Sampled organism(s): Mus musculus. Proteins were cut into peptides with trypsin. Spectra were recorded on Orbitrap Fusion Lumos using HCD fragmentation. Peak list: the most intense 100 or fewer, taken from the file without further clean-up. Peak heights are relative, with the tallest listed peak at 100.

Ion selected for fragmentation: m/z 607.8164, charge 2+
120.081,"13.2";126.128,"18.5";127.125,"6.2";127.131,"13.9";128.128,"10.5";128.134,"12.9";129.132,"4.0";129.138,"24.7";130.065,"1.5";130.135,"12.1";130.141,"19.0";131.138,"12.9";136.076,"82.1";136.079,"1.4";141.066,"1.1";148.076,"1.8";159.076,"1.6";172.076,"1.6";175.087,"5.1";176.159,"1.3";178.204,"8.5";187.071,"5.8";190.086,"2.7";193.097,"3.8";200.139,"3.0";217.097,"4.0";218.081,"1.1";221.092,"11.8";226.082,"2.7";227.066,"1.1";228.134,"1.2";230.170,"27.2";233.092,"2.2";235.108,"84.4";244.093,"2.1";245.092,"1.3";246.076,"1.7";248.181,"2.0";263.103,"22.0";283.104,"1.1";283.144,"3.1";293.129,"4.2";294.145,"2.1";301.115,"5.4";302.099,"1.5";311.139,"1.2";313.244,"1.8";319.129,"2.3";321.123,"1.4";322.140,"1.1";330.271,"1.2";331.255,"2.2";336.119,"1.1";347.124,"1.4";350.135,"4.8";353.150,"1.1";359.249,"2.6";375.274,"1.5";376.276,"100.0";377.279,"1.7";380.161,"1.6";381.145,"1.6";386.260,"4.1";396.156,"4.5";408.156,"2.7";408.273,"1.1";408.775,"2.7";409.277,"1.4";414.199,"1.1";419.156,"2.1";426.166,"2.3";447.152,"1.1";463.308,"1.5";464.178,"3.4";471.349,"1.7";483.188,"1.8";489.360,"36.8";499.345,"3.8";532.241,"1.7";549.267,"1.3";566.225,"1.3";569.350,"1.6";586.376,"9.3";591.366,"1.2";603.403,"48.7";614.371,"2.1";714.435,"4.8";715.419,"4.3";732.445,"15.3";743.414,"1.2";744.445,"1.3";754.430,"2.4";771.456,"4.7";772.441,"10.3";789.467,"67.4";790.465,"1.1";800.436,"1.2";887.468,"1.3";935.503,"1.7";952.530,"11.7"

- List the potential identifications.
  DFYGENIK(+229.16) (99%)

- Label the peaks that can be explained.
  y1+ 376.276
y2+ 489.360
y3+ 603.403
y4+ 732.445
y5+ 789.467
y6+ 952.530
b2+ 263.103
b3+ 426.166
b4+ 483.188
y1-NH3+ 359.249
y2-H2O+ 471.349
y3-NH3+ 586.376
y4-H2O+ 714.435
y4-NH3+ 715.419
y5-H2O+ 771.456
y5-NH3+ 772.441
y6-NH3+ 935.503
b2-H2O+ 245.092
b3-H2O+ 408.156
a2+ 235.108
GE-CO internal 159.076
GE internal 187.071
YG-CO internal 193.097
NI-CO internal 200.139
YG internal 221.092
EN-H2O internal 226.082
NI internal 228.134
EN internal 244.093
GEN-H2O internal 283.104
FY-CO internal 283.144
GEN internal 301.115
FY internal 311.139
YGE internal 350.135
GENI internal 414.199
YGEN internal 464.178
imm F 120.081
imm Y 136.076
tag ion 230.170
tag reporter 126.128
tag reporter 127.125
tag reporter 127.131
tag reporter 128.128
tag reporter 128.134
tag reporter 129.132
tag reporter 129.138
tag reporter 130.135
tag reporter 130.141
tag reporter 131.138
y1+ 13C 377.279
y5+ 13C 790.465

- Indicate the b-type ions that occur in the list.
  b2, b3 and b4.